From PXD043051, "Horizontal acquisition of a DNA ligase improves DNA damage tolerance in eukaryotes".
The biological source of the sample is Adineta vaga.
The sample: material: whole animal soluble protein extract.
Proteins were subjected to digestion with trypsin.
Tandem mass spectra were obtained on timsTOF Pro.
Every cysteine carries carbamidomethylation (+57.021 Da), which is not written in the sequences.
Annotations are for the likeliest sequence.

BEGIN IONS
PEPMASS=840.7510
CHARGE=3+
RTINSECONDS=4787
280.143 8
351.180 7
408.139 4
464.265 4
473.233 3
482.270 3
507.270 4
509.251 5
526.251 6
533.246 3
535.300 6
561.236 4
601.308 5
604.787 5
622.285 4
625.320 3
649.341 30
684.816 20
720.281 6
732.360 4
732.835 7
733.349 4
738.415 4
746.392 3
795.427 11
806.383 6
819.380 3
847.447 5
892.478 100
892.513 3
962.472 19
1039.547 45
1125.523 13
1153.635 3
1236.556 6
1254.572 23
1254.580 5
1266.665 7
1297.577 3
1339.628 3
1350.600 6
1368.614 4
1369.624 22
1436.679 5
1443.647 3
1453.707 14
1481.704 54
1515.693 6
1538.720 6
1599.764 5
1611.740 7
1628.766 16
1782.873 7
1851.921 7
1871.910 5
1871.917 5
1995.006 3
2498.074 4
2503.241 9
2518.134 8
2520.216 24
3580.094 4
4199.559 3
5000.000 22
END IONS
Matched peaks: y4 = 526.251 | y5 = 625.320 | y6 = 738.415 | y7 = 795.427 | y8 = 892.478 | y9 = 1039.547 | y11 = 1266.665 | y16 = 1871.910 | b3 = 280.143 | b4 = 351.180 | b5 = 464.265 | b6 = 535.300 | b7 = 649.341 | b8 = 746.392 | b9 = 847.447 | b10 = 962.472 | b11 = 1125.523 | b12 = 1254.572 | b13 = 1368.614 | b13^2 = 684.816 | b14 = 1481.704 | b15 = 1628.766 | b17 = 1782.873 | b19 = 1995.006 | b10-NH3^2 = 473.233 | b12-H2O = 1236.556 | b13-H2O = 1350.600 | b14-H2O^2 = 732.360 | b14-NH3^2 = 732.835 | b15-NH3 = 1611.740 | b15-NH3^2 = 806.383 | a14 = 1453.707 | DYE internal = 408.139 | PTDYEN internal = 720.281
Assignment: AAHALANPTDYENLFPGLVDTYK, probability 0.99
PTMs: none
Calculated mass: 2519.2333 Da
Bonds covered: 17 of 22
Precursor neutral mass: 2519.231 Da
Order not fixed by the main ion series: A1-H3, D20-K23